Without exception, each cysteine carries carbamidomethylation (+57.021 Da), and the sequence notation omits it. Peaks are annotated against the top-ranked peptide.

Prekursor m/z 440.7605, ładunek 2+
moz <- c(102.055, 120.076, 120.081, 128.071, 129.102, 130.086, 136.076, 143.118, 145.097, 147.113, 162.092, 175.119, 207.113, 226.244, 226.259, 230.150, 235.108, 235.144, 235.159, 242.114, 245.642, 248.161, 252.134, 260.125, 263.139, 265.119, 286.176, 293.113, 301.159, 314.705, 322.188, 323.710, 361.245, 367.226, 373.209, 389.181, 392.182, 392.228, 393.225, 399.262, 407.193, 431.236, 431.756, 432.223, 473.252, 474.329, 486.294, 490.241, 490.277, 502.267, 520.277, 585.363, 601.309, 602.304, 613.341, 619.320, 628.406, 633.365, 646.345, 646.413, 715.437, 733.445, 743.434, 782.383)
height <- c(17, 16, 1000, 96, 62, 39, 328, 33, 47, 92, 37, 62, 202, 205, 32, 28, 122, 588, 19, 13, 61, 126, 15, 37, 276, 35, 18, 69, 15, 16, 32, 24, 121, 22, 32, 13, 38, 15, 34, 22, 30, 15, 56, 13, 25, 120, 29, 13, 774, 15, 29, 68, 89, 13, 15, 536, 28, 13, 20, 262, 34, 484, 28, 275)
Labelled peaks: 147.113 [y1], 248.161 [y2], 361.245 [y3], 263.139 [b2], 392.182 [b3], 520.277 [b4], 633.365 [b5], 129.102 [y1-H2O], 130.086 [y1-NH3], 230.150 [y2-H2O], 502.267 [b4-H2O], 235.144 [a2], 431.756 [precursor-H2O++], 136.076 [imm(Y)]
Putative peptide: YVQ(deam)KLTK - low

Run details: The sample was obtained from Arabidopsis thaliana. Conditions of this sample: strain: Col-0; genotype: wild type; material: shoot; treatment: abscisic acid (ABA); dose: 50 µM; time: 90 min; extract: phosphopeptide enrichment (HAMMOC). Proteins were subjected to digestion with trypsin. Setup: Q Exactive, HCD.